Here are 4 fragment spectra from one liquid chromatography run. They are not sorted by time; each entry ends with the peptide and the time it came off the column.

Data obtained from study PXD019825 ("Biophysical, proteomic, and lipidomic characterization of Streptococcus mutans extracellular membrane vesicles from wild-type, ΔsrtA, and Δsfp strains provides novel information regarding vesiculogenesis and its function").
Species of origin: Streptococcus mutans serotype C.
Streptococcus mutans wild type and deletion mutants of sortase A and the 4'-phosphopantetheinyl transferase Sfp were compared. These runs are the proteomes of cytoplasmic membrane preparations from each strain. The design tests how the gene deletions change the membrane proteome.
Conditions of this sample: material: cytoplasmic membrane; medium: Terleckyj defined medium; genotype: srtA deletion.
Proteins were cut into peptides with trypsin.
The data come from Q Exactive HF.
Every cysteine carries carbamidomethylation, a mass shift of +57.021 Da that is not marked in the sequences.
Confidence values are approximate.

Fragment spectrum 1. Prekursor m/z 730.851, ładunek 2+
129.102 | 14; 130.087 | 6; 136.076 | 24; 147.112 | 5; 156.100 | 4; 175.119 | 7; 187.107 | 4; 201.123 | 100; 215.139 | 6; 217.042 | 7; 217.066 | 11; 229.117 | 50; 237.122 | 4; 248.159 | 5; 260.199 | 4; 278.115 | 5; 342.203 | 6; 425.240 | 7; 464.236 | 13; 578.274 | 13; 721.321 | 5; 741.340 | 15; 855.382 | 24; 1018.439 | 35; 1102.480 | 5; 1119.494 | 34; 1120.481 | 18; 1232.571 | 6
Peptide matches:
  DILTYNYNSETK - almost certain
Ion assignments: y1-H2O+ (129.102) | y1-NH3+ (130.087) | imm(Y) (136.076) | y1+ (147.112) | a2+ (201.123) | int(LT) (215.139) | b2+ (229.117) | y2+ (248.159) | int(YN) (278.115) | b3+ (342.203) | b4-H2O+ (425.240) | y4+ (464.236) | y5+ (578.274) | y6+ (741.340) | y7+ (855.382) | y8+ (1018.439) | y9-NH3+ (1102.480) | y9+ (1119.494) | y10+ (1232.571)
Retention time: 57.4 min

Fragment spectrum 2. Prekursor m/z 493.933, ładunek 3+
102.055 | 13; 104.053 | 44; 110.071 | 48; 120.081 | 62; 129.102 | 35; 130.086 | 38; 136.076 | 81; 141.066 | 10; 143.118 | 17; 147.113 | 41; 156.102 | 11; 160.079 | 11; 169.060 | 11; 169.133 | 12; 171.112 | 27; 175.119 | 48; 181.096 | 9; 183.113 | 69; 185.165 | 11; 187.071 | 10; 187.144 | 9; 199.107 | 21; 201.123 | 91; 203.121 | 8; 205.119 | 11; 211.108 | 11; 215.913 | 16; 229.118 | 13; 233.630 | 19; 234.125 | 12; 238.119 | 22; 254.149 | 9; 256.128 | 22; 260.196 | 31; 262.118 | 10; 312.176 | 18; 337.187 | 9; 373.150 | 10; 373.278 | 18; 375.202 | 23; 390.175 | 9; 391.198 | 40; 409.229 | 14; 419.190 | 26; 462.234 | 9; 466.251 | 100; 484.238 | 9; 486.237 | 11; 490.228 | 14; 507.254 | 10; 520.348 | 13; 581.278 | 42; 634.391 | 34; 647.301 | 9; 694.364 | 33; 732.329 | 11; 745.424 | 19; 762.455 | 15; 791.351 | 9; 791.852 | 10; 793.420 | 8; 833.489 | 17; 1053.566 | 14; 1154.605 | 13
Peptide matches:
  EVPTGYAQNFLIK - almost certain
Ion assignments: a1+ (102.055) | imm(F) (120.081) | y1-H2O+ (129.102) | y1-NH3+ (130.086) | imm(Y) (136.076) | y1+ (147.113) | y3++ (187.144) | a2+ (201.123) | b2-H2O+ (211.108) | b2+ (229.118) | int(PTG-H2O) (238.119) | int(PTG) (256.128) | y2+ (260.196) | y3+ (373.278) | int(NFL) (375.202) | int(QNF) (390.175) | int(PTGY) (419.190) | b5+ (484.238) | int(PTGYA) (490.228) | y4+ (520.348) | y5+ (634.391) | b6+ (647.301) | y6-NH3+ (745.424) | y6+ (762.455) | y7+ (833.489) | y9+ (1053.566) | y10+ (1154.605)
Retention time: 77.1 min

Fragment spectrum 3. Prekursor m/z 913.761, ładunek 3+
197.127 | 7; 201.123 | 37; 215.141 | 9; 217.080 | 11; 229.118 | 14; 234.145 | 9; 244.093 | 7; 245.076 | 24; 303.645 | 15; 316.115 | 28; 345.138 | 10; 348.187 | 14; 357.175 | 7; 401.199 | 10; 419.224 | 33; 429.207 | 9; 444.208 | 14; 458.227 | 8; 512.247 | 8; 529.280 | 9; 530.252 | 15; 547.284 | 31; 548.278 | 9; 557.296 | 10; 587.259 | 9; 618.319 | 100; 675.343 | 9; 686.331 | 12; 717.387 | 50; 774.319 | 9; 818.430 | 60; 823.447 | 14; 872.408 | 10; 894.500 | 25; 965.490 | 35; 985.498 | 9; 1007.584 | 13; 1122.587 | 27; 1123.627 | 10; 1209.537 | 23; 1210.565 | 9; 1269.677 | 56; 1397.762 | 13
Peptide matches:
  VTNEIEWLTADEEDEFTVAQANSK - almost certain
Ion assignments: b2+ (201.123) | int(DE-CO) (217.080) | y2+ (234.145) | int(NE) (244.093) | int(DE) (245.076) | int(ADE) (316.115) | int(TNE) (345.138) | y3+ (348.187) | int(NEI) (357.175) | int(LTAD) (401.199) | y4+ (419.224) | b4+ (444.208) | int(TNEI) (458.227) | y5-NH3+ (530.252) | y5+ (547.284) | b5+ (557.296) | y6+ (618.319) | b6+ (686.331) | y7+ (717.387) | y8+ (818.430) | b7+ (872.408) | b8+ (985.498)
Retention time: 106.5 min

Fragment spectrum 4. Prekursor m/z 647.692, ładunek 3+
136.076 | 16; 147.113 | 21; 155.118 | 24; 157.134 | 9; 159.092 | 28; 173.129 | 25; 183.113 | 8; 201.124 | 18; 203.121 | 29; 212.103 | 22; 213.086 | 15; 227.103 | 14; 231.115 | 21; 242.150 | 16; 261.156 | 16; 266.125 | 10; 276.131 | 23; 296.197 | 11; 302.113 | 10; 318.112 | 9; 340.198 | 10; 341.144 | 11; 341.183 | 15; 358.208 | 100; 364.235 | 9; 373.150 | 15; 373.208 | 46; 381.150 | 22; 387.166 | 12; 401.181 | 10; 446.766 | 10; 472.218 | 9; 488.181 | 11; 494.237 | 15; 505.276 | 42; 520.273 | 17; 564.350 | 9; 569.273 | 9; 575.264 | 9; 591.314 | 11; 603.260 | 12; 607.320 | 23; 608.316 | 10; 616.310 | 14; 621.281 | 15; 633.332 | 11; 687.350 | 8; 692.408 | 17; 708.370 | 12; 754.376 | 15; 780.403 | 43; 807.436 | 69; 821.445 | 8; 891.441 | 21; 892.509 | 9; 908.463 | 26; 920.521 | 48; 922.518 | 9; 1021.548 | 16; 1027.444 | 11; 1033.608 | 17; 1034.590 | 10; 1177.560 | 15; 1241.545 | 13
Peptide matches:
  VTLIHQDILQFQFPNK - almost certain
Ion assignments: y1+ (147.113) | a2+ (173.129) | b2-H2O+ (183.113) | b2+ (201.124) | int(PN) (212.103) | int(LQ) (242.150) | y2+ (261.156) | int(HQ) (266.125) | b3-H2O+ (296.197) | y3-H2O+ (340.198) | y3-NH3+ (341.183) | y3+ (358.208) | int(LIH) (364.235) | int(HQD) (381.150) | int(IHQD) (494.237) | y4+ (505.276) | b5+ (564.350) | y5-NH3+ (616.310) | y5+ (633.332) | b6+ (692.408) | y6+ (780.403) | b7+ (807.436) | y7-NH3+ (891.441) | y7+ (908.463) | b8+ (920.521) | y8+ (1021.548) | b9+ (1033.608)
Likely also present: VMADWVPDQM[+15.9949]YAFPEK (3+), giving b2+ (231.115) | y3+ (373.208) | y4+ (520.273) | y5+ (591.314) | b5+ (603.260) | y6+ (754.376) | y10+ (1241.545)
Retention time: 89.1 min